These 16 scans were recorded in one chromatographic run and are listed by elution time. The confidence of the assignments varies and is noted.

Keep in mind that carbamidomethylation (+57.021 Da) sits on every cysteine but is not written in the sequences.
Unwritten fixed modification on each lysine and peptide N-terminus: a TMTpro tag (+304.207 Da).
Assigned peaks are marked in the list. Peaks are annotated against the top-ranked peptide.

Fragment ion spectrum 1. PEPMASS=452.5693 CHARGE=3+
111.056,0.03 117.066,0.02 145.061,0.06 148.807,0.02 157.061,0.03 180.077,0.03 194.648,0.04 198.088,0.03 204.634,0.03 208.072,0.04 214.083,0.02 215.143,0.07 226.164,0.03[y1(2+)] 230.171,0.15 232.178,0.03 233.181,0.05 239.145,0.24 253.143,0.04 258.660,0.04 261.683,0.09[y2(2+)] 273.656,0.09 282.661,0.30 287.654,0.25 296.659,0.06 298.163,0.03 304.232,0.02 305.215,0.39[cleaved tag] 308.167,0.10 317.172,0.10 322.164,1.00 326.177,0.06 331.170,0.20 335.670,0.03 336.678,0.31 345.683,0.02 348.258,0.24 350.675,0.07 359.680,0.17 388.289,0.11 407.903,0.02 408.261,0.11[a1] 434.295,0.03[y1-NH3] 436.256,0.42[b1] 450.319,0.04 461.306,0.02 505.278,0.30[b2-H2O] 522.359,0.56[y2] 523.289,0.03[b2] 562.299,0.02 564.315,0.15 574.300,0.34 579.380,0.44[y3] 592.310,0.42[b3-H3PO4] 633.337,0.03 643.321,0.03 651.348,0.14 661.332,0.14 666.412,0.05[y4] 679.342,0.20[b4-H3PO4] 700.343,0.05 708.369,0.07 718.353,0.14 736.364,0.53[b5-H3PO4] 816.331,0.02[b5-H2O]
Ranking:
#1 MSS[Phospho]SGAK (prob. 65%)
#2 MS[Phospho]SSGAK (prob. 30%)
The site of the modification is ambiguous.
Protein match: 2',3'-cyclic-nucleotide 3'-phosphodiesterase (Cnp, P16330) | Position in protein: 21-27

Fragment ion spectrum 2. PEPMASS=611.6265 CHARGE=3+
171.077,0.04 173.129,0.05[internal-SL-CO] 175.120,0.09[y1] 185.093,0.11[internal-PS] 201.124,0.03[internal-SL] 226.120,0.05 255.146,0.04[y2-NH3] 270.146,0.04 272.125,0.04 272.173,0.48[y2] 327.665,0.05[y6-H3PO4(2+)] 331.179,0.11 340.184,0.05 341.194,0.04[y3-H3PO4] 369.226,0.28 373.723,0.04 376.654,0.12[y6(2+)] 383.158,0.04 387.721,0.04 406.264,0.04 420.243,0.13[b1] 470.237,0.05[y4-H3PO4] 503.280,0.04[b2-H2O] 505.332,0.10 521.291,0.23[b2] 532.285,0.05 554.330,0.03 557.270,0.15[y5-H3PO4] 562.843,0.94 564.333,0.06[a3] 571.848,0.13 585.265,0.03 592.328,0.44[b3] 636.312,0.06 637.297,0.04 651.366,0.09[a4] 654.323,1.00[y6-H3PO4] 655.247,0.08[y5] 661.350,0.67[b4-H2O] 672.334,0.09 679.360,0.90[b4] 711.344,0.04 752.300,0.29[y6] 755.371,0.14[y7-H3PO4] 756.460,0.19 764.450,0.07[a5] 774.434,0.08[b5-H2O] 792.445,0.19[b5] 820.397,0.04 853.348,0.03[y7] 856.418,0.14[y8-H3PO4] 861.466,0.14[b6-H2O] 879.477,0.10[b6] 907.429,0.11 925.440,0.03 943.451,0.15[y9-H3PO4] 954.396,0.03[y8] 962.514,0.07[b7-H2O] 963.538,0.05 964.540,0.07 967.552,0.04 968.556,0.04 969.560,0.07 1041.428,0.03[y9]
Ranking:
#1 DTASLSTTPSES[Phospho]PR (prob. 95%)
Monoisotopic mass: 1831.8525 Da | Error: +2.8 ppm | Protein match: Gephyrin (Gphn, Q8BUV3) | Position in protein: 259-272

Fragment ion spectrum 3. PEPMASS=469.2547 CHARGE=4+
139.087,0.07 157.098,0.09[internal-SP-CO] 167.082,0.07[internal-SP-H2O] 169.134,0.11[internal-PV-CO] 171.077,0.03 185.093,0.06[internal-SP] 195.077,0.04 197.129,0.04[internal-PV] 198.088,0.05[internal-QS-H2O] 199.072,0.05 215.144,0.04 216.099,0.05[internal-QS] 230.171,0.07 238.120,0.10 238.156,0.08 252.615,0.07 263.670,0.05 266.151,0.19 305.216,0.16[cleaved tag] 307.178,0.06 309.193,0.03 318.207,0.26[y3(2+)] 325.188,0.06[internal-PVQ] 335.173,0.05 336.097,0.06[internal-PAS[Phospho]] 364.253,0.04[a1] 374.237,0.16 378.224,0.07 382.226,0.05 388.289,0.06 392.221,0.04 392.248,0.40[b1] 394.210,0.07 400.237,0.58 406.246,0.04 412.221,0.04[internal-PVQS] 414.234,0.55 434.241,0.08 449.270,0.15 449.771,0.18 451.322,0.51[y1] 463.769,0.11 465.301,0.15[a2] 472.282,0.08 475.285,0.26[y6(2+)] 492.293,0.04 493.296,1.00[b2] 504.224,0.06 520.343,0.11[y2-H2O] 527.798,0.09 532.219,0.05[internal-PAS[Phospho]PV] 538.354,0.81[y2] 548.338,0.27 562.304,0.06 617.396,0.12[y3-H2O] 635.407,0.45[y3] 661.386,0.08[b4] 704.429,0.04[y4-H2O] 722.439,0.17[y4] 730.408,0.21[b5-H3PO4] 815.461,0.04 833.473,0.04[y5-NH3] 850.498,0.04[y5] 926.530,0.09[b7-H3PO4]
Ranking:
#1 STPAS[Phospho]PVQSPSK (prob. 99%)
Monoisotopic mass: 1872.9843 Da | Error: +2.9 ppm | Protein match: Beta-adducin (Add2, Q9QYB8) | Position in protein: 598-609

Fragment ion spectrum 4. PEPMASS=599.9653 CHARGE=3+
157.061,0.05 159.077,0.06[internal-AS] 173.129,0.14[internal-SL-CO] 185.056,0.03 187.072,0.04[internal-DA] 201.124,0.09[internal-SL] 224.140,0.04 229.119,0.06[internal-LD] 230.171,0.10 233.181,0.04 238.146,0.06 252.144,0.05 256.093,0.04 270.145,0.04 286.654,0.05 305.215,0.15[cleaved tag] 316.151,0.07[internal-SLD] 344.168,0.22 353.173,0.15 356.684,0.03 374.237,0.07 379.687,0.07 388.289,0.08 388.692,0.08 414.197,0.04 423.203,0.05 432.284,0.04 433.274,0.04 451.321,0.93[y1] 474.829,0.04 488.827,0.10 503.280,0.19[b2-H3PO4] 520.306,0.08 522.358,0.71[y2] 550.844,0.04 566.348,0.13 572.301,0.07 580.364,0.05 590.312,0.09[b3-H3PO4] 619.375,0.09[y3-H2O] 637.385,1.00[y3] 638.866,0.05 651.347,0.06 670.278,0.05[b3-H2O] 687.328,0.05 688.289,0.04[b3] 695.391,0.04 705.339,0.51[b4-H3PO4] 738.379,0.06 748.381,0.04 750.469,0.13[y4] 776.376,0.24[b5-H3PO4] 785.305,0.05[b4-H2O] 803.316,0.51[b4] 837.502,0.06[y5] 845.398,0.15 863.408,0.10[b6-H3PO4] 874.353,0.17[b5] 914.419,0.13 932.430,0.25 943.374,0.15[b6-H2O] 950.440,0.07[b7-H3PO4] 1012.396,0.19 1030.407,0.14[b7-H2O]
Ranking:
#1 S[Phospho]ESDASSLDAK (prob. 99%)
Monoisotopic mass: 1796.8690 Da | Error: +2.8 ppm | Protein match: Ankyrin-2 (Ank2, Q8C8R3) | Position in protein: 3343-3353

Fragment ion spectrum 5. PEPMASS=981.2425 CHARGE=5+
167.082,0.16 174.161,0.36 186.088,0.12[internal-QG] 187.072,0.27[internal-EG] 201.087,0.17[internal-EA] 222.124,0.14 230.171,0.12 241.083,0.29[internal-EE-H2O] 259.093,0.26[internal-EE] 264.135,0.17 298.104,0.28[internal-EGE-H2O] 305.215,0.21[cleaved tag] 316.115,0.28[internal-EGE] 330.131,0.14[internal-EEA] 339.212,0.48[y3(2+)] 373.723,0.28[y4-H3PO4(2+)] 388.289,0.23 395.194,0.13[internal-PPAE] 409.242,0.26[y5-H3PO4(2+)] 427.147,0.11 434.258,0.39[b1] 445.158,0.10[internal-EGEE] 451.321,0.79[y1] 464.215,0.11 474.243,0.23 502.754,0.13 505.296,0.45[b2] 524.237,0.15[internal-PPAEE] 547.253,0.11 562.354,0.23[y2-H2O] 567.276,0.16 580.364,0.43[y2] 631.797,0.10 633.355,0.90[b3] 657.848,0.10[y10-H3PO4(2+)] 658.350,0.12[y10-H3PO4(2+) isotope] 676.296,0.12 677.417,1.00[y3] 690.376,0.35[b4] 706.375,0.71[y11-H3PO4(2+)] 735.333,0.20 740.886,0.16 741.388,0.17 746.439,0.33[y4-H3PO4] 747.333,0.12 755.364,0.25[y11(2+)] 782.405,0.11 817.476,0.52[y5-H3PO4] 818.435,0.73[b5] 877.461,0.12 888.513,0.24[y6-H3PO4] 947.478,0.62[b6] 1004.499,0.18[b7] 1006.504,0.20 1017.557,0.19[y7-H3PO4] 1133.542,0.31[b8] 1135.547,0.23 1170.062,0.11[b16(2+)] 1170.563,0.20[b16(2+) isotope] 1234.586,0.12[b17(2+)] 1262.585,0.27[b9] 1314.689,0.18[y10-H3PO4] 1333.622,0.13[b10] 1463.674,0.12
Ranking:
#1 EAQGQEGEEAEEGEEKEEEEGAAATS[Phospho]PPAEEAAS[Phospho]PEK (prob. 90%)
#2 EAQGQEGEEAEEGEEKEEEEGAAAT[Phospho]SPPAEEAAS[Phospho]PEK (prob. 5%)
The site of the modification is ambiguous.
Monoisotopic mass: 4901.1634 Da | Error: +2.6 ppm | Protein match: Neurofilament heavy polypeptide (Nefh, P19246) | Position in protein: 475-511

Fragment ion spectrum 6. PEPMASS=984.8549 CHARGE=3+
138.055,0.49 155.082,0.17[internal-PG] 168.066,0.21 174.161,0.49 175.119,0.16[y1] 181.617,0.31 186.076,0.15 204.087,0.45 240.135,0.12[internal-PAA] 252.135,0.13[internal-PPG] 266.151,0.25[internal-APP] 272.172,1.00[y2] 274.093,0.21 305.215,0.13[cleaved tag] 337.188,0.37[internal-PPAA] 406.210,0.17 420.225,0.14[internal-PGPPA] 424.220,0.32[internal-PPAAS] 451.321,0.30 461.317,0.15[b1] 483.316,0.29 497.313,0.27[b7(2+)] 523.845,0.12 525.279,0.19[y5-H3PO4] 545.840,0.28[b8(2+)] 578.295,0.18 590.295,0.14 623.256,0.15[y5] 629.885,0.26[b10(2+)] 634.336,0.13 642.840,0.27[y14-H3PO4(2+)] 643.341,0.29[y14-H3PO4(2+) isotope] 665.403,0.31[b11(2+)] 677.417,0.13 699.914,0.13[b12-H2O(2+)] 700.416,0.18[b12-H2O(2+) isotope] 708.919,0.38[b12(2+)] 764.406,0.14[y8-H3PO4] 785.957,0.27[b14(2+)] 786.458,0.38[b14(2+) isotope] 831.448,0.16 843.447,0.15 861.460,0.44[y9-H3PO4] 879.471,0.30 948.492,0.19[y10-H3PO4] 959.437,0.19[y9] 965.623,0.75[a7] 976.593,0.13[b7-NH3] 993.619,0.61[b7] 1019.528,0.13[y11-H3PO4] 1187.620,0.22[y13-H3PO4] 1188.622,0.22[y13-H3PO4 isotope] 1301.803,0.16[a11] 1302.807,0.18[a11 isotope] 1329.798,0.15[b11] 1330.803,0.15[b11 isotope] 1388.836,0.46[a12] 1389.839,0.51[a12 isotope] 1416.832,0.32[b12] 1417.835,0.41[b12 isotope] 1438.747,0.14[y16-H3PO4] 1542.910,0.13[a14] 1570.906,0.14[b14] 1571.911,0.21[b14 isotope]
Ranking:
#1 RAPPGPLPPAASPGPPAASPPAAPSS[Phospho]PR (prob. 95%)
Monoisotopic mass: 2951.5343 Da | Error: +2.9 ppm | Protein match: Potassium/sodium hyperpolarization-activated cyclic nucleotide-gated channel 2 (Hcn2, O88703) | Position in protein: 732-759

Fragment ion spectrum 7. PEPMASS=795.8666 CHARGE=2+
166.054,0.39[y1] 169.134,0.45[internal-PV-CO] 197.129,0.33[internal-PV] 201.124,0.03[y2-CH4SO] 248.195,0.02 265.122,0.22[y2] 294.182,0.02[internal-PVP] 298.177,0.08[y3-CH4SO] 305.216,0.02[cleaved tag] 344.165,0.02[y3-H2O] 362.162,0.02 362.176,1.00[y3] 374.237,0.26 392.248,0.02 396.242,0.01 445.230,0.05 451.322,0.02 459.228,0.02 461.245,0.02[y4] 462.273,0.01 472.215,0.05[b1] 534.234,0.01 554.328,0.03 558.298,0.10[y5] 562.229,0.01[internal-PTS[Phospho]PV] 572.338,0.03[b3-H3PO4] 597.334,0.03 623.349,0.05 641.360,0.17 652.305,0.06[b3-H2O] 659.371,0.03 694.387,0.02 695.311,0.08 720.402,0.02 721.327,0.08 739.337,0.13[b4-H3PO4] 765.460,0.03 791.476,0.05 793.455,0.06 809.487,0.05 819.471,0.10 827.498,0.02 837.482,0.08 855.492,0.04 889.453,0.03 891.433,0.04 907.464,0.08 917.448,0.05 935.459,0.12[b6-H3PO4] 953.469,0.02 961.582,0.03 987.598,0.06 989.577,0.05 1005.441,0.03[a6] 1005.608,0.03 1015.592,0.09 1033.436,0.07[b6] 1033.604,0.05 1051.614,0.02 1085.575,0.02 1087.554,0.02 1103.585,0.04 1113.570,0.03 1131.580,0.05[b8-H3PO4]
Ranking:
#1 S[Phospho]PTS[Phospho]PVPVPVM[Oxidation] (prob. 95%)
Monoisotopic mass: 1589.7138 Da | Error: +3.0 ppm | Protein match: Protein kinase C gamma type (Prkcg, P63318) | Position in protein: 687-697

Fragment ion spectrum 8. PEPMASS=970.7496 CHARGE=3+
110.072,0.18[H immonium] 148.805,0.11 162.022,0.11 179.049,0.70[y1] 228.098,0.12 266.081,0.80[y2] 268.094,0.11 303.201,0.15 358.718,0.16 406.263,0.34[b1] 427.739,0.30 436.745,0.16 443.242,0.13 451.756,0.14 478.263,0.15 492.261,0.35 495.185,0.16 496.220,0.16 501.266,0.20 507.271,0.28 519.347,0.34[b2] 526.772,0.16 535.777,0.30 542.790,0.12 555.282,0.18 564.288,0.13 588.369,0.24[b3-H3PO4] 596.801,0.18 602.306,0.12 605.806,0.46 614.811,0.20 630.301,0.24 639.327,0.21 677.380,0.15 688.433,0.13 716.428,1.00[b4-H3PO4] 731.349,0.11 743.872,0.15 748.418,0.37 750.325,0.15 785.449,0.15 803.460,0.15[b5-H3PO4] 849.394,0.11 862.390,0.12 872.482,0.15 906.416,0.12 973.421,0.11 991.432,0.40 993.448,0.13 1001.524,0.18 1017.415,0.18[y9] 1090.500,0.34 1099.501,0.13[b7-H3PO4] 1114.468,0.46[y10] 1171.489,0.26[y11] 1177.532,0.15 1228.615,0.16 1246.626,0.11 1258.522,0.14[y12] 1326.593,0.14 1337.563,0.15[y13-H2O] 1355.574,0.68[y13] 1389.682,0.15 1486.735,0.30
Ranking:
#1 TLS[Phospho]QSS[Phospho]ESGTLPSGPPGHTMEVSC (prob. 65%)
#2 TLS[Phospho]QSSES[Phospho]GTLPSGPPGHTMEVSC (prob. 10%)
#3 TLS[Phospho]QSSESGT[Phospho]LPSGPPGHTMEVSC (prob. 10%)
#4 TLSQS[Phospho]S[Phospho]ESGTLPSGPPGHTMEVSC (prob. 5%)
The site of the modification is ambiguous.
Protein match: Protein NDRG2 (Ndrg2, Q9QYG0) | Position in protein: 348-371

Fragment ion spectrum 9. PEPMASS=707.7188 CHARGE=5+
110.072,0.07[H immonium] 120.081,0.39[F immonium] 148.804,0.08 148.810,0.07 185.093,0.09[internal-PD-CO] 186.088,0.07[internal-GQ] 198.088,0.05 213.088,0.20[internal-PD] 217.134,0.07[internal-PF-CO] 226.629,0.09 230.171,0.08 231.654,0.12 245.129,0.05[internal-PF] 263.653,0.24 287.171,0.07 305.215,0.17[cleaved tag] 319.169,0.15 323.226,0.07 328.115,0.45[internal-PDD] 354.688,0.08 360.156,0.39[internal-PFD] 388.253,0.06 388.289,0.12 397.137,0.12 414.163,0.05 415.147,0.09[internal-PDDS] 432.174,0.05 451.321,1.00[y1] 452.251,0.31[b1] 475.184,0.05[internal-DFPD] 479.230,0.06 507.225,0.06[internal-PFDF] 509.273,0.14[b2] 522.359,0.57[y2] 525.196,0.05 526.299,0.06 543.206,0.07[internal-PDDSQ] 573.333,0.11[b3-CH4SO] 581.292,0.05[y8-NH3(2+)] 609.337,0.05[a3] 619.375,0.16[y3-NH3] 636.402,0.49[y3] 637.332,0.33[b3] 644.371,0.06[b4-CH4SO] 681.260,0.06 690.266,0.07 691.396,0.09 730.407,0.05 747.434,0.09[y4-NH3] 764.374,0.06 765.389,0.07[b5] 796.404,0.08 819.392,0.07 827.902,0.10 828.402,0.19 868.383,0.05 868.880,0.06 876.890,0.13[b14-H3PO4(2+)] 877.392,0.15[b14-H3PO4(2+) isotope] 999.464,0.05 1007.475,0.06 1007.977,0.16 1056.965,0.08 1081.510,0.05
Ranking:
#1 M[Oxidation]GQAGS[Phospho]TIS[Phospho]NSHAQPFDFPDDSQNAK (prob. 25%)
#2 M[Oxidation]GQAGS[Phospho]TISNS[Phospho]HAQPFDFPDDSQNAK (prob. 25%)
#3 M[Oxidation]GQAGS[Phospho]T[Phospho]ISNSHAQPFDFPDDSQNAK (prob. 15%)
#4 M[Oxidation]GQAGSTIS[Phospho]NS[Phospho]HAQPFDFPDDSQNAK (prob. 5%)
The site of the modification is ambiguous.

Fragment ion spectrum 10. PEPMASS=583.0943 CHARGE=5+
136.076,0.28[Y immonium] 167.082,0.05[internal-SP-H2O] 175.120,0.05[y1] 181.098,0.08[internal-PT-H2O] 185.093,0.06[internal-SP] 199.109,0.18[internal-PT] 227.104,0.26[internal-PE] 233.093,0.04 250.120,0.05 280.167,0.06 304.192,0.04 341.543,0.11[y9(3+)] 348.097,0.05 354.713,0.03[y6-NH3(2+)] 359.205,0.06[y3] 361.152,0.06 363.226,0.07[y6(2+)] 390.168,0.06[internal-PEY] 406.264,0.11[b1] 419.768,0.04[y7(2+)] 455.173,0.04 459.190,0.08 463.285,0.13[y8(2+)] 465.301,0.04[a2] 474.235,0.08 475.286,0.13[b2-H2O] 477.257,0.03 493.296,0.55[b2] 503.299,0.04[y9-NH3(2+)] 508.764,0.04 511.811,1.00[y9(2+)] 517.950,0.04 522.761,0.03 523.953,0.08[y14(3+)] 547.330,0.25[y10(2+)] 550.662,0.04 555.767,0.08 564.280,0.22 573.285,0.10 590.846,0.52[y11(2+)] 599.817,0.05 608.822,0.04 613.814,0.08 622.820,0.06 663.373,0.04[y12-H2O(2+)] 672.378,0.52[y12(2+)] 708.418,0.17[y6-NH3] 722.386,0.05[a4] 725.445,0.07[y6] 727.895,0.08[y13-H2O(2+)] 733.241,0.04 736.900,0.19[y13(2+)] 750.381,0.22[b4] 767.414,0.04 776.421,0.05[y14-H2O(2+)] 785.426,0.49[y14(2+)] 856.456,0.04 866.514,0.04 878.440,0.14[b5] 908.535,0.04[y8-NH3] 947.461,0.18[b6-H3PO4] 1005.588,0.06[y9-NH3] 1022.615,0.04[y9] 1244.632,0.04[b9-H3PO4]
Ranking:
#1 TSPCQS[Phospho]PTVPEYSAPSLPIRPSR (prob. 99%)
Monoisotopic mass: 2910.4271 Da | Error: +2.7 ppm | Protein match: Synaptojanin-1 (Synj1, Q8CHC4) | Position in protein: 1048-1070

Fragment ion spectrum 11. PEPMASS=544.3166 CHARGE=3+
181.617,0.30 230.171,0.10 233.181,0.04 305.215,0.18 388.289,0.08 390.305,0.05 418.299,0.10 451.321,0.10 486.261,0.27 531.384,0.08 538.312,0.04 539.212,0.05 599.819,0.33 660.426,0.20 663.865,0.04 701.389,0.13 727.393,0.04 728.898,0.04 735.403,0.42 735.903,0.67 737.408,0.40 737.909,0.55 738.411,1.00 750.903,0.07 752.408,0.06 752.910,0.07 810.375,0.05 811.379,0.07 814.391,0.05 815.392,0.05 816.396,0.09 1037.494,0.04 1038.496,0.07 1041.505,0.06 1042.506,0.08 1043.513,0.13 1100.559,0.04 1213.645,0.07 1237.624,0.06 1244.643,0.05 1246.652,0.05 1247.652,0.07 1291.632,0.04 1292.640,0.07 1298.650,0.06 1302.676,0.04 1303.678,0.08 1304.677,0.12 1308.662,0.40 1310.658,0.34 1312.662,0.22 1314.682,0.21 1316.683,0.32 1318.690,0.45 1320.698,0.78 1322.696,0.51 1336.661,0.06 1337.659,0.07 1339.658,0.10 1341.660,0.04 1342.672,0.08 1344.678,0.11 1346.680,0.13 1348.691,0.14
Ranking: not identified

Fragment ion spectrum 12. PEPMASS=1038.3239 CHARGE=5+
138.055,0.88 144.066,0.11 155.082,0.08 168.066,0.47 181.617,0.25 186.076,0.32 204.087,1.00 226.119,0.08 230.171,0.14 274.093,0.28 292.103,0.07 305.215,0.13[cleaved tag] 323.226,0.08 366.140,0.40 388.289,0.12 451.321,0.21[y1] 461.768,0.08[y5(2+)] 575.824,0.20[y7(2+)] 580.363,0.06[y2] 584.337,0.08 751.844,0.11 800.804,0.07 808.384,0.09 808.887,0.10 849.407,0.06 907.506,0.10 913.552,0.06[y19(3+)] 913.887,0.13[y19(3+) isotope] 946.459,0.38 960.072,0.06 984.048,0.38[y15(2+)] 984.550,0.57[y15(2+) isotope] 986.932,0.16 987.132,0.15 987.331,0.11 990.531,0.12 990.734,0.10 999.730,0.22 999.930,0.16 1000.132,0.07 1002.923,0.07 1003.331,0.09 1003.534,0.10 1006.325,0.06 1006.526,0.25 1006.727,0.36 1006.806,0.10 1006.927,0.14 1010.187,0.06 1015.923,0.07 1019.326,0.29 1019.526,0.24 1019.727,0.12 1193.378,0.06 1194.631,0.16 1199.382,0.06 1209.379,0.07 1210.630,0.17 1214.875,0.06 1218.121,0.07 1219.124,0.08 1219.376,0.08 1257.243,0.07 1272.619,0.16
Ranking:
#1 GS[Phospho]Y[Phospho]M[Oxidation]EVEDNRSQVETEDLILKPGVVHVIDIDRGEEK (prob. 30%)
#2 GS[Phospho]YM[Oxidation]EVEDNRS[Phospho]QVETEDLILKPGVVHVIDIDRGEEK (prob. 15%)
#3 GSY[Phospho]M[Oxidation]EVEDNRS[Phospho]QVETEDLILKPGVVHVIDIDRGEEK (prob. 5%)
#4 GS[Phospho]YM[Oxidation]EVEDNRSQVET[Phospho]EDLILKPGVVHVIDIDRGEEK (prob. 5%)
The site of the modification is ambiguous.

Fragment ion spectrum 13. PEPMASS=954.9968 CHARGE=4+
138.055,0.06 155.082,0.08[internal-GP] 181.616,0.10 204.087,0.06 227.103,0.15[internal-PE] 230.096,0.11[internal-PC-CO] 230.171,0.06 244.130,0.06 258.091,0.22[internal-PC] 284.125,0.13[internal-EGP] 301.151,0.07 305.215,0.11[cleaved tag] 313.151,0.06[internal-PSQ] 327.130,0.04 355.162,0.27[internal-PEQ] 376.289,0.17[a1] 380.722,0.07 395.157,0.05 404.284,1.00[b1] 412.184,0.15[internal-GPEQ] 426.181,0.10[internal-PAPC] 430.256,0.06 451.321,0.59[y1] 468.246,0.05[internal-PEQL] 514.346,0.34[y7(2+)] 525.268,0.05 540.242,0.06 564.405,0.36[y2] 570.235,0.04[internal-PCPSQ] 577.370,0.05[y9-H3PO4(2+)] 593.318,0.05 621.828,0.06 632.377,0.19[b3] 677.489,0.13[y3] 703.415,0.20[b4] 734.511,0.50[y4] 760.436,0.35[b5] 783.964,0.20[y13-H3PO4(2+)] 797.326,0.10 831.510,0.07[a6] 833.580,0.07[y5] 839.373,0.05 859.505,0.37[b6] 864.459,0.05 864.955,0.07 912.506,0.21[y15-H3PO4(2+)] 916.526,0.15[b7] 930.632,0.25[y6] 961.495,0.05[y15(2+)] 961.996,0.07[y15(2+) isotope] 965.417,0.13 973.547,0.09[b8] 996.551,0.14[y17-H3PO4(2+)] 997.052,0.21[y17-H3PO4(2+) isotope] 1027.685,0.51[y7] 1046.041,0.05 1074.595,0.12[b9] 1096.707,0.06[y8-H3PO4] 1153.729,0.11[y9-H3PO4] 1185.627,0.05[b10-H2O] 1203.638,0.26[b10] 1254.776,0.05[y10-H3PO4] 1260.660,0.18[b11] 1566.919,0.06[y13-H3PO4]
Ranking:
#1 VPMAGVGGTEGPEQLPAPCPSQTGS[Phospho]PPVGLIK (prob. 99%)
Monoisotopic mass: 3815.9488 Da | Error: +2.4 ppm | Protein match: Ataxin-2-like protein (Atxn2l, Q7TQH0) | Position in protein: 613-644

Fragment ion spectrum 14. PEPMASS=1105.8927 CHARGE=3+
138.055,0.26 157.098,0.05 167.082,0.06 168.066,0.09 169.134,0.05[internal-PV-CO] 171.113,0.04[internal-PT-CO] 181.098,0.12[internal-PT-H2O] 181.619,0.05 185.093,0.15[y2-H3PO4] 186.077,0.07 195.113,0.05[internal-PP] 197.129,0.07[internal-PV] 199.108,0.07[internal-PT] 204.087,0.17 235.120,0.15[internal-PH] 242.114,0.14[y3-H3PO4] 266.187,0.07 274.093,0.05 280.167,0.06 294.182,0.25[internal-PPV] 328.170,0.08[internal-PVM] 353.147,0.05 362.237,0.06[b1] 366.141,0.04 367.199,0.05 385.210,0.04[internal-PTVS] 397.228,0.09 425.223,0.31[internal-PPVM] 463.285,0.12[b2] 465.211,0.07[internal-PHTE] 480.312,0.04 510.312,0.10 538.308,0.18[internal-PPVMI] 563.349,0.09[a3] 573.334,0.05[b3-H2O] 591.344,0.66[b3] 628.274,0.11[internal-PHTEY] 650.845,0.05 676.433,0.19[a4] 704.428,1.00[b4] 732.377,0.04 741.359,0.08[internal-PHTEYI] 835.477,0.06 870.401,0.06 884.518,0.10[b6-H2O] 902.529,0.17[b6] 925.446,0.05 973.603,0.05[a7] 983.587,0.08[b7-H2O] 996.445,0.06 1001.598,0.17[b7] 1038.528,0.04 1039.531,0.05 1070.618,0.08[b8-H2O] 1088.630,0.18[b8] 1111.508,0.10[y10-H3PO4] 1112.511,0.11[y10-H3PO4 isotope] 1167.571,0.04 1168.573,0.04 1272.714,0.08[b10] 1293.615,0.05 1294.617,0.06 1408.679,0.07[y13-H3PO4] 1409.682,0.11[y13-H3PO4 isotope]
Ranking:
#1 GTQLPTVSPSPPVMIPTVPHTEYIEGS[Phospho]P (prob. 85%)
Monoisotopic mass: 3314.6470 Da | Error: +2.8 ppm | Protein match: Microtubule-associated protein 6 (Map6, Q7TSJ2) | Position in protein: 879-906

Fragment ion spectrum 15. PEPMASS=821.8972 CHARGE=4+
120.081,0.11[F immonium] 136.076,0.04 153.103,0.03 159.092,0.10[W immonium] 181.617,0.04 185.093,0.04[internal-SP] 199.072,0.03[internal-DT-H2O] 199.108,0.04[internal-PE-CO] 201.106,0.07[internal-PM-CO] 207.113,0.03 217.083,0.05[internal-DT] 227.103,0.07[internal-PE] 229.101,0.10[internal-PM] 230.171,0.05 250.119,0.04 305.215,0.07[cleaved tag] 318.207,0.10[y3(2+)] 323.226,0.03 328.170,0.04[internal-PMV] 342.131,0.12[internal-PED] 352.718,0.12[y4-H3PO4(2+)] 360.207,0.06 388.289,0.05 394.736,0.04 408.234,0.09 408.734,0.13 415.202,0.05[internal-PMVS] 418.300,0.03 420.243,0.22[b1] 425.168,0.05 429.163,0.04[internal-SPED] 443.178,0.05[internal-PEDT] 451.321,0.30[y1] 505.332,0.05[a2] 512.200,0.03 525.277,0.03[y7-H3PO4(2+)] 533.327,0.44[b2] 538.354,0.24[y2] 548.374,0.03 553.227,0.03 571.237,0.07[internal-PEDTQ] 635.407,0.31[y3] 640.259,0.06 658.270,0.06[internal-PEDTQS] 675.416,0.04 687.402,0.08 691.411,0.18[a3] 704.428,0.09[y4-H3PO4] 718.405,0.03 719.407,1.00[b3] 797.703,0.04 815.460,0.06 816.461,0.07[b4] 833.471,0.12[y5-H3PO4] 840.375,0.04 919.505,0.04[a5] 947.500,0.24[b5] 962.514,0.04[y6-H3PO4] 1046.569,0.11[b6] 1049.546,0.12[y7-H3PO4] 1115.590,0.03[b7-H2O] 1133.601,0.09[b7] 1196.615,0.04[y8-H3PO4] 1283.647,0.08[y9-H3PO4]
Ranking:
#1 DLWPMVSPEDTQSLSFSEES[Phospho]PSK (prob. 99%)
Monoisotopic mass: 3283.5493 Da | Error: +3.2 ppm | Protein match: Microtubule-associated protein 1A (Map1a, Q9QYR6) | Position in protein: 1171-1193

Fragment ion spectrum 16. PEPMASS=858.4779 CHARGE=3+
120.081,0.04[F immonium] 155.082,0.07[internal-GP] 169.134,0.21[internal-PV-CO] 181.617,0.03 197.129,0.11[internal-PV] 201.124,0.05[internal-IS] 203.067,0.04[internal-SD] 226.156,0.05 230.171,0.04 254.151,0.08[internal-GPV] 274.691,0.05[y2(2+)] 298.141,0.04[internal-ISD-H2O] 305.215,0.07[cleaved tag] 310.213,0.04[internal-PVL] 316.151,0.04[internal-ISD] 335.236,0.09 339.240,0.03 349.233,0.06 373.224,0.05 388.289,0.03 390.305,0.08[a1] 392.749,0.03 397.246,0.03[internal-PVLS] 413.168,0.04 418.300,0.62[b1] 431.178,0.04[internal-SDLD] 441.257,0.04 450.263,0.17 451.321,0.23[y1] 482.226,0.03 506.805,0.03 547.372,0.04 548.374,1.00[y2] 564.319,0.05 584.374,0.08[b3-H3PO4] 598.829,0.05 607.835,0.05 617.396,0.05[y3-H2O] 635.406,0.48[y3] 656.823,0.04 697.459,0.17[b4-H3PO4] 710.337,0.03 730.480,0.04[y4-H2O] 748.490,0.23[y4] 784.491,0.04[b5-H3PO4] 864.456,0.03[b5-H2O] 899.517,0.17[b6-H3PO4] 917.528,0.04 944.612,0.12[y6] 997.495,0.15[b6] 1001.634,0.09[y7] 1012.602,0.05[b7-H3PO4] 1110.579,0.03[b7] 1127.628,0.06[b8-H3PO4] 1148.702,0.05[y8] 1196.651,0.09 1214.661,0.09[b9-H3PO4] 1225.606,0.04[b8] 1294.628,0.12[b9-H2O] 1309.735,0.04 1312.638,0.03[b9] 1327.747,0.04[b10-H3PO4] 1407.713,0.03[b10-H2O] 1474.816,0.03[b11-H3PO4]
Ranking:
#1 LPS[Phospho]ISDLDSIFGPVLSPK (prob. 98%)
Monoisotopic mass: 2572.4051 Da | Error: +2.6 ppm | Protein match: SH3-containing GRB2-like protein 3-interacting protein 1 (Sgip1, Q8VD37) | Position in protein: 285-302

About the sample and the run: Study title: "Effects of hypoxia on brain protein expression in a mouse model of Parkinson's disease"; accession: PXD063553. The biological material was derived from Mus musculus. Digestion was done with trypsin. Note that fragmentation was by HCD.